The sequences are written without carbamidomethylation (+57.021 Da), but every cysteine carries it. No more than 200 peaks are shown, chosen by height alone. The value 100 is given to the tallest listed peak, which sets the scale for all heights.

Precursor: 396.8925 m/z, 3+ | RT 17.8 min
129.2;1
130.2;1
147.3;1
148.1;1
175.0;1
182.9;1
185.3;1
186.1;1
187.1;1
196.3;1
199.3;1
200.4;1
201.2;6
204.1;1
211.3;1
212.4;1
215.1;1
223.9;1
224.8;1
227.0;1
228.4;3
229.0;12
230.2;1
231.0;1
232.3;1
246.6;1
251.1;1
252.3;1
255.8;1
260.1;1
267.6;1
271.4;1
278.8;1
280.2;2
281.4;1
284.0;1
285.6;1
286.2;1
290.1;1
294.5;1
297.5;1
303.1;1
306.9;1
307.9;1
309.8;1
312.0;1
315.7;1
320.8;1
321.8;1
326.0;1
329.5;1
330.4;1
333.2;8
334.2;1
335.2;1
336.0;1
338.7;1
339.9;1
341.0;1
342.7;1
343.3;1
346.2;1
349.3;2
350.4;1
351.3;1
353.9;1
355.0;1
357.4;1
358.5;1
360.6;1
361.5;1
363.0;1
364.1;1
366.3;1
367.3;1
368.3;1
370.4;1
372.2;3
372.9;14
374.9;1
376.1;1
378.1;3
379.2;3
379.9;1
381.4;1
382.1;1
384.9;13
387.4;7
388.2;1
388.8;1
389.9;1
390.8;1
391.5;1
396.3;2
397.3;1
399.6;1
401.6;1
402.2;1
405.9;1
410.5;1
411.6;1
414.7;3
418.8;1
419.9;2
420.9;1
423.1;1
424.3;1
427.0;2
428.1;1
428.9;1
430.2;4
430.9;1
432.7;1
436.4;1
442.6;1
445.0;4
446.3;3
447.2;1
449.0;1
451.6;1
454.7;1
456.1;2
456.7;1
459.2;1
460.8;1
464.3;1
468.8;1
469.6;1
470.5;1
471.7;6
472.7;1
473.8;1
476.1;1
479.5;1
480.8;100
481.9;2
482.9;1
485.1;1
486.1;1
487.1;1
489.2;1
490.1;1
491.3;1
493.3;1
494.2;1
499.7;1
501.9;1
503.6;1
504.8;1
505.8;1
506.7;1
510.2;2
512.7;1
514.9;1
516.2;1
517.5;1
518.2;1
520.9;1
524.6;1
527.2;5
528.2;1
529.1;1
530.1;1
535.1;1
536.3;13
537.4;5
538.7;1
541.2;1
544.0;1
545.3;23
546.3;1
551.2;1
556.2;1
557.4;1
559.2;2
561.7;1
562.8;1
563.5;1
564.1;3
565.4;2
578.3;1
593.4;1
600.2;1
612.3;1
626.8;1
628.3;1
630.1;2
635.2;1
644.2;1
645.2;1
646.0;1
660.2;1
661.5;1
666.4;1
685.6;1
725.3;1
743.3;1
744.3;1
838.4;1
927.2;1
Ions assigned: {"480.8": "y9++", "545.3": "y10++", "372.9": "y7++", "536.3": "y10-H2O++", "229.0": "b2+", "333.2": "y3+", "201.2": "a2+", "471.7": "y9-H2O++", "430.2": "y8++", "445.0": "b4+", "446.3": "y4+", "372.2": "b7++", "559.2": "y5+", "447.2": "y4+ isotope"}
Rank 1: VETDGKLLTGR (prob. 99%)
PTMs: none
Error: +3.9 ppm
Intensity explained: 58%
Backbone bonds with an ion: 7 of 10
Protein match: Glutamate synthase (NADH) large subunit (C8U37_10539, A0A2T5IMV9)
Taxon: Trichococcus patagoniensis
Measured neutral mass: 1187.656 Da
Order not shown by the fragments: G5-K6, T9-R11

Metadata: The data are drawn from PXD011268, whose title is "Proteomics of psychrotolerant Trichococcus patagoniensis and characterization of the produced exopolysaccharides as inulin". Species of origin: Trichococcus patagoniensis. Enzyme: trypsin. Run on LTQ Orbitrap, fragmented with CID. Fragment masses are of low resolution, good to about 0.5 m/z.